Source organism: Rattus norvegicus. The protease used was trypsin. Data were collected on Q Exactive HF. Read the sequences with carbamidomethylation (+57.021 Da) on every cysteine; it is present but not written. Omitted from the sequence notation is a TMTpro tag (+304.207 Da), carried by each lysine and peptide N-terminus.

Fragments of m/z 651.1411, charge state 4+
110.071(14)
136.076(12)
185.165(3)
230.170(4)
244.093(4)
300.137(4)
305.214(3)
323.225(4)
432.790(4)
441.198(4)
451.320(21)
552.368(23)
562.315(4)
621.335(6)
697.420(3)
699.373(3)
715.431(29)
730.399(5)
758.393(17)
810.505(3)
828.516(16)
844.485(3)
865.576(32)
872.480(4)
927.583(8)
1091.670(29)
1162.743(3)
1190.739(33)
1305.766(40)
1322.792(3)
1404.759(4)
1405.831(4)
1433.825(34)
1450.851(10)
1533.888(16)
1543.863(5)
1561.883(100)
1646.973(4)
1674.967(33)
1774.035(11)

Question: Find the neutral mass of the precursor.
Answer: 2600.535 Da, which is the difference m/z − 1.00728 multiplied by 4.

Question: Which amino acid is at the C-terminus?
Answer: Lysine [K].

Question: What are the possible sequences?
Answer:
#1 QKPEVDQQIVIYTK, confident, 99%

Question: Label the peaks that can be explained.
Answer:
  451.320 y1
  552.368 y2
  715.431 y3
  828.516 y4
  927.583 y5
  865.576 b2
  1091.670 b4
  1190.739 b5
  1305.766 b6
  1433.825 b7
  1561.883 b8
  1674.967 b9
  1774.035 b10
  697.420 y3-18
  810.505 y4-18
  1543.863 b8-18
  1162.743 a5
  1405.831 a7
  1533.888 a8
  1646.973 a9
  244.093 internal DQ
  441.198 internal PEVD
  136.076 immonium Y
  305.214 intact tag

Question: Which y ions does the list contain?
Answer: y1, y2, y3, y4 and y5.

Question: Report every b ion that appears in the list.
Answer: b2, b4, b5, b6, b7, b8, b9 and b10.